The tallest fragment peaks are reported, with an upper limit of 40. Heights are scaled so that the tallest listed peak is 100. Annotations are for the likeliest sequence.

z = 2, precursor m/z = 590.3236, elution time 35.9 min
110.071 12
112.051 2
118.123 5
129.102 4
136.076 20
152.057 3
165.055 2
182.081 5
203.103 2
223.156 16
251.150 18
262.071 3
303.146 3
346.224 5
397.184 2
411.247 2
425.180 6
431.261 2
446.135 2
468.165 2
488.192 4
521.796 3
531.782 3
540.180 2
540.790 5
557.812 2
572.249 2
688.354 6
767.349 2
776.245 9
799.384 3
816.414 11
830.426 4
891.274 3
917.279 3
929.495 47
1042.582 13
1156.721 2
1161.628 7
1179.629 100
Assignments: 411.247: y3; 688.354: y5; 816.414: y6; 929.495: y7; 1042.582: y8; 521.796: y8²⁺; 251.150: b2; 531.782: b8²⁺; 799.384: y6-NH3; 346.224: b3-H2O; 223.156: a2; 110.071: imm H; 136.076: imm Y
Interpretation: HLLQYNHRV
Match probability: 0.99
Other contenders: n/a
Molecular formula: C53H82N18O13 | Theoretical neutral mass: 1178.6309 Da | Matched intensity: 46% | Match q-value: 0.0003 | Source protein: Galectin-3 (LGALS3, P17931) | Position in protein: 217-225 | Stretches of unproven order: Y5-N6, H7-R8

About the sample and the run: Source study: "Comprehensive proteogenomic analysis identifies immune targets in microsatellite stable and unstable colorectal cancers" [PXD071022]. Sample organism: Homo sapiens. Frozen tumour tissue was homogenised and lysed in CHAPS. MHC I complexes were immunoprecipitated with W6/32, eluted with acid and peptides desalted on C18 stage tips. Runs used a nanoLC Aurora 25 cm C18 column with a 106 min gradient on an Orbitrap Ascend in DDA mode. Sample conditions: material: primary tumor tissue (large intestine); clinical group: mucinous adenocarcinoma; extract: HLA class I peptides (W6/32 immunoprecipitation). The experiment did not involve protease digestion of the sample. Measurements were performed with Orbitrap Ascend as the instrument.